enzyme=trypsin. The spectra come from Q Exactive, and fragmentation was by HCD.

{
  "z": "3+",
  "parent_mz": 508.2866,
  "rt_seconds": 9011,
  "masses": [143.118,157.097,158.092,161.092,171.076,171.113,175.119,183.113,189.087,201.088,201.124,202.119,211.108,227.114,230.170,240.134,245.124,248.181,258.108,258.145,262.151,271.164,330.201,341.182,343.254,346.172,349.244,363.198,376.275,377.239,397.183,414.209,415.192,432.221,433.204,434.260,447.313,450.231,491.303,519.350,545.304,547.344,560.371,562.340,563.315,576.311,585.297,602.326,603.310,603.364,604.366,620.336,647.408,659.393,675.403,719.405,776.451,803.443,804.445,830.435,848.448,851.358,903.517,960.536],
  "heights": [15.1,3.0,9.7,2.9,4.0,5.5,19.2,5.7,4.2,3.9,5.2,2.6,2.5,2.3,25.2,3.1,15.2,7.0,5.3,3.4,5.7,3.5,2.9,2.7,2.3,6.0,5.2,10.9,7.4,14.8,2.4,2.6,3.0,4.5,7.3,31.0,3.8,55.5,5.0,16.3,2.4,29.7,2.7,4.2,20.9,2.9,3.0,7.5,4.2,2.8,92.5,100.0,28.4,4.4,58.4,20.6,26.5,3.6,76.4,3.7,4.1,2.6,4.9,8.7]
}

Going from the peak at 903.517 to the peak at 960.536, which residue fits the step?
The gap equals 57.019 and corresponds to glycine (G), which has a residue mass of 57.021.

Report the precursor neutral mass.
The calculation (m/z − 1.00728) × 3 returns 1521.838 Da.

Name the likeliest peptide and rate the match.
(tmt)-FGLGAEVGISTSR (prob. 0.99)

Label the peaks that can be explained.
175.119 (y1+ +R), 262.151 (y2+ +S), 363.198 (y3+ +T), 450.231 (y4+ +S), 563.315 (y5+ +I), 620.336 (y6+ +G), 719.405 (y7+ +V), 848.448 (y8+ +E), 545.304 (y11++ +LGA), 377.239 (b1+ +(tmt)-F), 434.260 (b2+ +G), 547.344 (b3+ +L), 604.366 (b4+ +G), 675.403 (b5+ +A), 804.445 (b6+ +E), 903.517 (b7+ +V), 960.536 (b8+ +G), 158.092 (y1-NH3+), 245.124 (y2-NH3+), 346.172 (y3-NH3+), 432.221 (y4-H2O+), 433.204 (y4-NH3+), 602.326 (y6-H2O+), 603.310 (y6-NH3+), 830.435 (y8-H2O+), 349.244 (a1+), 519.350 (a3+), 647.408 (a5+), 776.451 (a6+), 143.118 (GL-CO internal), 157.097 (VG internal), 161.092 (ST-CO internal), 171.076 (ST-H2O internal), 171.113 (GL internal), 183.113 (IS-H2O internal), 189.087 (ST internal), 201.088 (AE internal), 201.124 (IS internal), 240.134 (GIS-H2O internal), 258.108 (GAE internal), 258.145 (GIS internal), 230.170 (tag ion)